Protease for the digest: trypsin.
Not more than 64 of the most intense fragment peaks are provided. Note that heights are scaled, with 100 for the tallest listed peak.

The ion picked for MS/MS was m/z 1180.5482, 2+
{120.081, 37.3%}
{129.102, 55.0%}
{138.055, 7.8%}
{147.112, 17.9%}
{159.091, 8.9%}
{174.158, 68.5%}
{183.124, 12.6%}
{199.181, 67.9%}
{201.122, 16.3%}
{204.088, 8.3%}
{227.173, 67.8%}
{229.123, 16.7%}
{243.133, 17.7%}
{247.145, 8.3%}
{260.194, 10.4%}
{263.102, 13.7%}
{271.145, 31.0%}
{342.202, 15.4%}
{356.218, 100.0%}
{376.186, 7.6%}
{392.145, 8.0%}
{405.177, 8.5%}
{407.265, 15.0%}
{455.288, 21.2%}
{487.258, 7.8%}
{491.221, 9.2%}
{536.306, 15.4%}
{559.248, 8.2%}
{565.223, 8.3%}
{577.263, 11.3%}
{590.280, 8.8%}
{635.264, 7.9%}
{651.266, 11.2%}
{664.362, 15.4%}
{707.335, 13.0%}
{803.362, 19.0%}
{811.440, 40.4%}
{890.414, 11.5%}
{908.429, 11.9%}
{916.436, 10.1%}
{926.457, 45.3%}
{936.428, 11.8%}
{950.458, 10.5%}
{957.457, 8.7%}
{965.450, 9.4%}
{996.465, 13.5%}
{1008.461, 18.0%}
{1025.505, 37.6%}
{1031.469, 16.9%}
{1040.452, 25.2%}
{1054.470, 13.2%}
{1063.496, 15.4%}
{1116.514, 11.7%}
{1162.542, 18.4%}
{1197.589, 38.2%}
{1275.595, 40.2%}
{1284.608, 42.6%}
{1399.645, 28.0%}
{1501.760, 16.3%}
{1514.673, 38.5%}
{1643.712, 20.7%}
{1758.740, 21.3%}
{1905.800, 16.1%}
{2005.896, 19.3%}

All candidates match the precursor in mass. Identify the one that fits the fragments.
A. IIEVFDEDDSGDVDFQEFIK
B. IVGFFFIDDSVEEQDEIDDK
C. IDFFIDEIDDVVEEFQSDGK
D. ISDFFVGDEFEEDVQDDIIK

IIEVFDEDDSGDVDFQEFIK, choice A. Looking at matched b and y ions, we get 17 for A, 1 for B, 2 for C and 3 for D.

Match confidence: firm, 99%
Peak assignments:
y1: 147.112
y2: 260.194
y3: 407.265
y4: 536.306
y5: 664.362
y6: 811.440
y7: 926.457
y10: 1197.589
y11: 1284.608
y12: 1399.645
y13: 1514.673
y14: 1643.712
y15: 1758.740
y16: 1905.800
b2: 227.173
b3: 356.218
b4: 455.288
y1-18: 129.102
y10-18^2: 590.280
a2: 199.181
int(IE): 243.133
int(VF): 247.145
int(FD): 263.102
int(IEV): 342.202
int(EVF): 376.186
int(FDE): 392.145
int(FQE): 405.177
Imm-F: 120.081